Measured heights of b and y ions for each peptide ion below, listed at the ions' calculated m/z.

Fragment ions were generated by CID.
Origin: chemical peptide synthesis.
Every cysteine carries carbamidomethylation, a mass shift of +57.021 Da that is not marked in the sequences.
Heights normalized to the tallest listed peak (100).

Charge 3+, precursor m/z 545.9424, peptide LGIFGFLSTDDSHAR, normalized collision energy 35
171.1128	2	b2
175.1190	1	y1
192.1111	1	y3 2+
235.6271	1	y4 2+
246.1561	1	y2
284.1969	12	b3
293.1406	1	y5 2+
350.6541	1	y6 2+
383.2150	1	y3
401.1779	3	y7 2+
431.2653	7	b4
444.6939	11	y8 2+
470.2470	1	y4
488.2867	3	b5
501.2360	9	y9 2+
574.7702	9	y10 2+
585.2739	3	y5
603.2809	62	y11 2+
635.3552	4	b6
676.8151	100	y12 2+
695.8355	1	b13 2+
700.3009	2	y6
733.3572	44	y13 2+
748.4392	3	b7
761.8679	61	y14 2+
801.3486	2	y7
835.4713	1	b8
888.3806	4	y8
1001.4647	1	y9
1051.5459	1	b10
1148.5331	1	y10
1166.5729	1	b11
1205.5546	1	y11

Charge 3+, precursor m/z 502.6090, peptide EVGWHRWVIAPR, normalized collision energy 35
172.1080	1	y3 2+
175.1190	1	y1
228.6501	2	y4 2+
229.1183	4	b2
272.1717	2	y2
278.1843	1	y5 2+
286.1397	3	b3
305.1426	1	b5 2+
343.2088	12	y3
371.2239	3	y6 2+
383.1932	3	b6 2+
449.2745	37	y7 2+
456.2929	53	y4
472.2191	5	b4
476.2328	11	b7 2+
517.8040	82	y8 2+
525.7670	24	b8 2+
555.3613	19	y5
582.3091	4	b9 2+
609.2780	8	b5
610.8436	6	y9 2+
639.3544	100	y10 2+
666.3540	1	b11 2+
688.8885	2	y11 2+
741.4406	7	y6
765.3791	2	b6
1034.6006	1	y8
1050.5269	1	b8

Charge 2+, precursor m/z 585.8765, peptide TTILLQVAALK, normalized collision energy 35
203.1026	14	b2
251.1734	1	y5 2+
260.1969	25	y2
315.2027	1	y6 2+
316.1867	20	b3
331.2340	99	y3
402.2711	34	y4
428.2867	4	y8 2+
429.2708	38	b4
484.8288	53	y9 2+
501.3395	42	y5
535.3526	9	y10 2+
542.3548	41	b5
629.3981	75	y6
670.4134	16	b6
742.4822	100	y7
769.4818	19	b7
840.5189	65	b8
855.5662	85	y8
911.5560	34	b9
968.6503	69	y9
1024.6401	33	b10
1069.6980	1	y10

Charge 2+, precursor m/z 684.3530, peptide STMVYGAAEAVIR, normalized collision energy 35
288.2030	19	y2
320.1275	9	b3
365.2163	1	y7 2+
387.2714	21	y3
419.1959	24	b4
458.3085	26	y4
475.2587	3	y9 2+
524.7929	2	y10 2+
582.2592	30	b5
587.3511	31	y5
590.3132	23	y11 2+
639.2807	10	b6
658.3882	38	y6
710.3178	14	b7
729.4254	20	y7
781.3549	15	b8
786.4468	94	y8
910.3975	16	b9
949.5101	100	y9
981.4346	18	b10
1048.5786	18	y10
1080.5031	21	b11
1179.6190	4	y11
1193.5870	13	b12

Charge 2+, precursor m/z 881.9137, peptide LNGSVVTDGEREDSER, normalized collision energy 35
285.1557	2	b3
304.1616	2	y2
372.1878	2	b4
391.1936	56	y3
471.2562	4	b5
489.2178	46	y8 2+
506.2205	14	y4
546.7313	1	y9 2+
570.3246	4	b6
597.2551	3	y10 2+
629.3071	1	b12 2+
635.2631	12	y5
646.7893	5	y11 2+
671.3723	2	b7
696.3235	4	y12 2+
739.8395	4	y13 2+
768.3502	31	y14 2+
786.3992	24	b8
791.3642	21	y6
825.3717	2	y15 2+
843.4207	1	b9
920.4068	1	y7
972.4633	2	b10
977.4283	100	y8
1092.4552	5	y9
1128.5643	5	b11
1193.5029	3	y10
1257.6069	11	b12
1292.5713	1	y11
1372.6339	69	b13
1391.6398	1	y12
1459.6659	3	b14
1588.7085	16	b15

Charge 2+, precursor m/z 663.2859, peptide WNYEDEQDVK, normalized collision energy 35
246.1812	11	y2
301.1295	26	b2
361.2082	12	y3
367.1718	1	y6 2+
431.6931	1	y7 2+
464.1928	13	b3
489.2667	13	y4
513.2247	8	y8 2+
570.2462	1	y9 2+
593.2354	8	b4
618.3093	19	y5
708.2624	6	b5
733.3363	33	y6
837.3050	2	b6
862.3788	45	y7
965.3635	2	b7
1025.4421	100	y8
1080.3905	15	b8
1139.4851	11	y9
1179.4589	8	b9

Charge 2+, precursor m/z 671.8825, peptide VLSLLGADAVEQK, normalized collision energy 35
213.1598	4	b2
275.1714	4	y2
300.1918	4	b3
345.1768	1	y6 2+
380.6954	1	y7 2+
404.2140	22	y3
409.2061	1	y8 2+
413.2758	13	b4
465.7482	2	y9 2+
503.2824	12	y4
522.2902	2	y10 2+
526.3599	31	b5
565.8062	9	y11 2+
574.3195	9	y5
583.3813	8	b6
622.3483	3	y12 2+
654.4185	21	b7
689.3464	17	y6
760.3835	16	y7
769.4454	6	b8
817.4050	100	y8
840.4825	7	b9
930.4891	27	y9
939.5510	26	b10
1043.5731	5	y10
1068.5935	9	b11
1130.6052	18	y11
1196.6521	8	b12
1243.6892	1	y12

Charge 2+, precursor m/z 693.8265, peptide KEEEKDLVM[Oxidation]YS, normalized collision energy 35
258.1448	3	b2
269.1132	14	y2
380.1796	1	b6 2+
387.1874	9	b3
416.1486	27	y3
436.2151	1	y7 2+
486.2558	2	b8 2+
500.7364	1	y8 2+
515.2170	6	y4
516.2300	12	b4
559.7736	57	b9 2+
565.2578	1	y9 2+
628.3011	14	y5
629.7790	4	y10 2+
641.3052	100	b10 2+
644.3250	29	b5
743.3280	4	y6
759.3519	19	b6
871.4230	10	y7
872.4360	28	b7
971.5044	89	b8
1000.4656	19	y8
1118.5398	22	b9
1129.5082	20	y9
1258.5508	33	y10

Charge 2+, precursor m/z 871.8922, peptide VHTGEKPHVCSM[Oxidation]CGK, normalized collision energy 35
338.1823	8	b3
364.1649	9	y3
395.2037	5	b4
497.6988	5	y8 2+
511.2003	1	y4
524.2463	31	b5
598.2324	9	y5
652.3413	40	b6
674.7939	3	y11 2+
703.3047	4	y12 2+
749.3940	14	b7
753.8286	68	y13 2+
758.2630	35	y6
770.3287	4	b13 2+
798.8394	7	b14 2+
822.3580	18	y14 2+
857.3314	18	y7
886.4530	6	b8
985.5214	36	b9
994.3903	5	y8
1091.4431	100	y9
1145.5520	6	b10
1219.5381	20	y10
1232.5841	1	b11
1348.5807	4	y11
1379.6195	3	b12
1405.6021	11	y12
1506.6498	10	y13

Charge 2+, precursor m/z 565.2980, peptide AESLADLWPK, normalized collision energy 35
201.0870	23	b2
244.1656	34	y2
288.1190	8	b3
329.6816	1	y5 2+
365.2001	3	y6 2+
401.2031	10	b4
421.7422	1	y7 2+
430.2449	44	y3
465.2582	16	y8 2+
472.2402	12	b5
529.7795	6	y9 2+
543.3289	18	y4
587.2672	5	b6
658.3559	37	y5
700.3512	26	b7
729.3930	61	y6
842.4771	19	y7
886.4305	49	b8
929.5091	100	y8
983.4833	5	b9
1058.5516	1	y9

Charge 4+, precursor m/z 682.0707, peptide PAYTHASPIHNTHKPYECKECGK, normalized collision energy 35
204.1343	2	y2
261.1159	5	y6 3+
285.6372	6	b5 2+
304.1301	7	y7 3+
311.1549	5	y5 2+
321.1557	7	b6 2+
332.1605	19	b3
358.4845	7	y8 3+
359.1822	3	b10 3+
364.1649	13	y3
391.1702	27	y6 2+
397.1965	7	b11 3+
413.1981	2	b8 2+
430.8790	1	b12 3+
433.2082	16	b4
433.5338	16	y10 3+
469.7402	6	b9 2+
476.5653	10	b13 3+
479.2201	7	y11 3+
493.2075	8	y4
519.2637	18	b14 3+
537.2231	4	y8 2+
538.2696	31	b10 2+
550.9169	19	y13 3+
570.2671	35	b5
585.7495	68	y9 2+
595.2911	34	b11 2+
596.6033	73	y14 3+
605.9691	35	b16 3+
621.3025	19	y5
634.2979	52	y15 3+
641.3042	53	b6
645.8149	47	b12 2+
649.7970	50	y10 2+
666.6489	85	y16 3+
695.6595	32	y17 3+
714.3444	25	b13 2+
718.3265	13	y11 2+
719.3386	32	y18 3+
728.3362	21	b7
765.0249	84	y19 3+
768.8503	23	y12 2+
778.3918	27	b14 2+
781.3331	15	y6
788.0393	35	b20 3+
825.8718	84	y13 2+
826.9182	27	b15 2+
841.3828	29	b21 3+
853.0619	100	y21 3+
860.3900	19	b22 3+
876.7409	46	y22 3+
910.3757	10	y7
938.4730	43	b9
972.9712	10	b17 2+
1073.4391	2	y8
1075.5320	6	b10
1078.5043	21	y18 2+
1117.0341	5	b19 2+
1170.4918	21	y9
1298.5868	3	y10
1435.6456	2	y11
1652.8292	1	b15

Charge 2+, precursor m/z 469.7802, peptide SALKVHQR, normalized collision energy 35
159.0764	5	b2
175.1190	87	y1
200.6314	1	b4 2+
250.1656	1	b5 2+
270.1561	1	y4 2+
272.1605	10	b3
303.1775	56	y2
318.6950	1	b6 2+
334.2036	29	y5 2+
390.7456	67	y6 2+
400.2554	15	b4
426.2641	16	y7 2+
440.2365	69	y3
499.3239	23	b5
539.3049	88	y4
636.3828	16	b6
667.3998	36	y5
764.4413	100	b7
780.4839	8	y6
851.5210	1	y7

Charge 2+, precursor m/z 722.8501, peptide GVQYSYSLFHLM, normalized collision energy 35
263.1424	17	y2
285.1557	30	b3
374.1965	1	y6 2+
400.2013	53	y3
448.2191	16	b4
499.2442	2	y8 2+
535.2511	29	b5
547.2697	68	y4
580.7759	3	y9 2+
591.7825	35	b10 2+
644.8052	100	y10 2+
648.3246	22	b11 2+
660.3538	70	y5
694.3394	10	y11 2+
698.3144	29	b6
747.3858	78	y6
785.3464	27	b7
898.4305	24	b8
910.4492	67	y7
997.4811	57	y8
1045.4989	35	b9
1160.5444	56	y9
1182.5579	48	b10
1288.6030	4	y10
1295.6418	11	b11